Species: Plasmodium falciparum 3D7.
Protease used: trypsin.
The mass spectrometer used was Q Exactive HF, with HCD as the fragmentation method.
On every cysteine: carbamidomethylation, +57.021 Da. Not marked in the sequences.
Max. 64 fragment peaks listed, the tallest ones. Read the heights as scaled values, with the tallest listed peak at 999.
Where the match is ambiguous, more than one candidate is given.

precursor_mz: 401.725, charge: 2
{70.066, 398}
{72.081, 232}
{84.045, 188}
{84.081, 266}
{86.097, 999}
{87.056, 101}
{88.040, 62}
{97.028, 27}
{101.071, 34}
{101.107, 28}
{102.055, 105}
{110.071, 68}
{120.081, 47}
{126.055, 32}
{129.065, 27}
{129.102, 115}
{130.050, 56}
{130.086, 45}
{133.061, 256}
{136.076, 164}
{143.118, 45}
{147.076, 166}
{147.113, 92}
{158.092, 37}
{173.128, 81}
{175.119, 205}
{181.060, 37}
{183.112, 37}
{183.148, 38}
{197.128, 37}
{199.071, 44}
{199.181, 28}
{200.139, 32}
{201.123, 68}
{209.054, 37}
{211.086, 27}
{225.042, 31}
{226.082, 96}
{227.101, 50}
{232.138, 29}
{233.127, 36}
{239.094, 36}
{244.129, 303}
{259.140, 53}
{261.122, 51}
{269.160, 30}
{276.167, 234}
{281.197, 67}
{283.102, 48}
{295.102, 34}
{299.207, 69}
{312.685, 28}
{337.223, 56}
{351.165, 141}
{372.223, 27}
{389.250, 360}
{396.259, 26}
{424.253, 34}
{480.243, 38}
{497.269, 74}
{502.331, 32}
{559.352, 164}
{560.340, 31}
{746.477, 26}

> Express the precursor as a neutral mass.
Take the m/z, subtract 1.00728, multiply what remains by 2, and you get 801.435 Da.

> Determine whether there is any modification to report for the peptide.
The answer is no.

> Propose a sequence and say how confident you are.
1. ENGLITR - secure

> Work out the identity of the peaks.
  84.045 imm. E-H2O
  86.097 imm. L/I
  87.056 imm. N
  102.055 a1+
  158.092 y1-NH3+
  175.119 y1+
  226.082 b2-H2O+
  259.140 y2-NH3+
  276.167 y2+
  283.102 b3-H2O+
  372.223 y3-NH3+
  389.250 y3+
  502.331 y4+
  559.352 y5+

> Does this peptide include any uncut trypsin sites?
Count: 0.

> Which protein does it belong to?
Ornithine aminotransferase (OAT, Q6LFH8), residues 370 to 376.

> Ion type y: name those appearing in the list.
y1, y2, y3, y4 and y5.

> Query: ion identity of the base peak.
The signal at m/z 86.097 is annotated imm. L/I: the immonium ion of leucine or isoleucine.